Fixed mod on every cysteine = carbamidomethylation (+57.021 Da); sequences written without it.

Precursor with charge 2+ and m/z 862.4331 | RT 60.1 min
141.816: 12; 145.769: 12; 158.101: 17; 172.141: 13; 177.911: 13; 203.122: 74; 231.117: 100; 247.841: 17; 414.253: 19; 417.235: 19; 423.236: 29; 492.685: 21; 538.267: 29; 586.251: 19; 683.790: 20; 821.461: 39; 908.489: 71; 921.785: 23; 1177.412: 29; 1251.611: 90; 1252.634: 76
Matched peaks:
423.236,y(3) +FTR
538.267,y(4) +D
821.461,y(7) +GLI
908.489,y(8) +S
1251.611,y(11) +N(+0.98)DL
231.117,b(2) +MV
203.122,a(2)
Peptide candidates:
#1 MVIEN(+0.98)DLSGLIDFTR | high, 90%
Mods: deamidation on N5
Bonds covered: 6 of 14
Protein match: Disabled homolog 2-interacting protein (DAB2IP, Q5VWQ8)
Protein's organism: Homo sapiens
Stretches of unproven order: M1-V2, I3-E4, N5-L7, G9-I11, F13-R15

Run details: Species of origin: Homo sapiens. The protease here was trypsin. Fragmentation was done with HCD.